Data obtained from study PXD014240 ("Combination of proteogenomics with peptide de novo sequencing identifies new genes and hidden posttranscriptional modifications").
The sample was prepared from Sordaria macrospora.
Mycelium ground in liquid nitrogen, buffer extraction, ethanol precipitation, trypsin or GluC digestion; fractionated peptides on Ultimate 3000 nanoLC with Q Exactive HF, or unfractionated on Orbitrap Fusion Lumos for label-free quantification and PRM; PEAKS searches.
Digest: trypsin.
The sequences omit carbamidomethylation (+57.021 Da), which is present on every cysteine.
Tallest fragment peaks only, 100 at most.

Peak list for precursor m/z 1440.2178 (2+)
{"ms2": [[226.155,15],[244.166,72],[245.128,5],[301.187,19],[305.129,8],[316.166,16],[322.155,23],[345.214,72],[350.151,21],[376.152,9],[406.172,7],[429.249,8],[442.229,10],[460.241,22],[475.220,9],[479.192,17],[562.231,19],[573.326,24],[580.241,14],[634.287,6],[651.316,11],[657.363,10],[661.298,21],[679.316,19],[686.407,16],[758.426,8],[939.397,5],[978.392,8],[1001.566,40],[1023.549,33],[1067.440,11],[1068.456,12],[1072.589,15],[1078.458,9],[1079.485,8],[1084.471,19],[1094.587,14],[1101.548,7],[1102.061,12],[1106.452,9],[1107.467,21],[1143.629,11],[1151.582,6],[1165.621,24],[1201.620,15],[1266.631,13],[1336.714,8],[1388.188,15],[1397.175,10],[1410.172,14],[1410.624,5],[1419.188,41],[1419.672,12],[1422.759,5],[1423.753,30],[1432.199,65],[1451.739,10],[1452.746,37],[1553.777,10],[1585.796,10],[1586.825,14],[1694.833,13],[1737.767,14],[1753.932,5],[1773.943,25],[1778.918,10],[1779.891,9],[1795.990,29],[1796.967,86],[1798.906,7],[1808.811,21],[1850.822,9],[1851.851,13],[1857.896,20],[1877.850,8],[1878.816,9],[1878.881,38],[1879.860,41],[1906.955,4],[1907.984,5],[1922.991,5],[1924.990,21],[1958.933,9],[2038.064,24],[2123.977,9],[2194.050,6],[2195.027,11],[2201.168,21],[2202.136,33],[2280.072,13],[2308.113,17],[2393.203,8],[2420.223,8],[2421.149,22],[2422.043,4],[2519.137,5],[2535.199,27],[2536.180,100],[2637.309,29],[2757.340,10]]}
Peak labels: nothing assigned
Proposed sequence: unknown
Observed mass: 2878.421 Da